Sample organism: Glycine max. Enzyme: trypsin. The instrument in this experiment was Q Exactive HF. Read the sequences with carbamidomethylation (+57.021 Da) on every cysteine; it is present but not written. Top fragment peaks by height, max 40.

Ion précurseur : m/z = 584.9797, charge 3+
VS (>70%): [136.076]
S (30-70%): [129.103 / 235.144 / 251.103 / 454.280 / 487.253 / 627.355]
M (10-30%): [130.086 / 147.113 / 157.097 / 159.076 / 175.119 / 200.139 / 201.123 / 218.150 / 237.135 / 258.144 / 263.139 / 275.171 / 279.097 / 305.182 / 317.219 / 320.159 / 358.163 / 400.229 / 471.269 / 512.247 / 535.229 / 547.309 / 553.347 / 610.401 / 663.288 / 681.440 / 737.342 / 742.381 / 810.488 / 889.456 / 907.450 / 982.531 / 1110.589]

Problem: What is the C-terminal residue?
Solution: K = lysine.

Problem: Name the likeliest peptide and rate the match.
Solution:
1. VGTGTNIQDNSLVHVAK (confidence 0.90)

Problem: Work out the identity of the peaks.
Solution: 129.103 = a2, 130.086 = y1-17, 147.113 = y1, 157.097 = b2, 200.139 = y2-18, 201.123 = y2-17, 218.150 = y2, 258.144 = b3, 317.219 = y3, 454.280 = y4, 512.247 = b6-18, 553.347 = y5, 982.531 = y9, 1110.589 = y10

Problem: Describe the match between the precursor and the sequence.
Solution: Error in ppm: +0.4 (calculated m/z 584.9795).

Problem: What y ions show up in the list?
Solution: y1, y2, y3, y4, y5, y9 and y10.

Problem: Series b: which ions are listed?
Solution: b2 and b3.

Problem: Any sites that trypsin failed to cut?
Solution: There are none.